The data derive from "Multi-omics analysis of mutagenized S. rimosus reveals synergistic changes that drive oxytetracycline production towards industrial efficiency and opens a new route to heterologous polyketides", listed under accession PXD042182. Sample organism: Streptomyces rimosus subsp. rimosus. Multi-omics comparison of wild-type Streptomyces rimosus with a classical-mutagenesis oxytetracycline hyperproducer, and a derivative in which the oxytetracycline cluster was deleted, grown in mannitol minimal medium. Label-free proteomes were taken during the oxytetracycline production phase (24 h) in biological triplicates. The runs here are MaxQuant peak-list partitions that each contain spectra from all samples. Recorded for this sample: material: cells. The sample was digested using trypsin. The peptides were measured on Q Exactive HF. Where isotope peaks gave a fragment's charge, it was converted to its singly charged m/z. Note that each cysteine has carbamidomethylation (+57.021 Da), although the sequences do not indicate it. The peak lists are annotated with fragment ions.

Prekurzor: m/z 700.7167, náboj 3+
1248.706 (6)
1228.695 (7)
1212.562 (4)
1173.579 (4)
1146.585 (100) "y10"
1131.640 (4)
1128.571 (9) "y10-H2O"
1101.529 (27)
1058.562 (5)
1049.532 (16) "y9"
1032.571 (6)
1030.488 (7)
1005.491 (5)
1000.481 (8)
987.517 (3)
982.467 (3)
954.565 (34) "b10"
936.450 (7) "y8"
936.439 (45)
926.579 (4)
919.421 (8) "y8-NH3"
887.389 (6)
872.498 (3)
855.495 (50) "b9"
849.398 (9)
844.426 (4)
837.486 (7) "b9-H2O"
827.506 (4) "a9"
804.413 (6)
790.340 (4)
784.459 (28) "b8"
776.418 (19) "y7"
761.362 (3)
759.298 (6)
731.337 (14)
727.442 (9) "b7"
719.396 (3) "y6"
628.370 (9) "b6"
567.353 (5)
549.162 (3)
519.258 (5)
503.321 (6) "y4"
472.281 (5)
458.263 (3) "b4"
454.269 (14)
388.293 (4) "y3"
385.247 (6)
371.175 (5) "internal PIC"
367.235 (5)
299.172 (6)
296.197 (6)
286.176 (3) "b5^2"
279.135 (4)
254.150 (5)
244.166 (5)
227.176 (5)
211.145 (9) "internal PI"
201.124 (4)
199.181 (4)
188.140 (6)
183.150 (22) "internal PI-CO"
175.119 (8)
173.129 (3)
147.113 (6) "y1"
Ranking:
#1 KLTDLGVGAVPICGTDDKLK (99%)
PTMs: only the fixed ones
Chemical formula: C91H158N24O30S
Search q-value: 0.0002
Protein: Hypoxic response protein 1 (hrp1, A0ABY3YTF8)
Protein positions: 27-46
Species: Streptomyces rimosus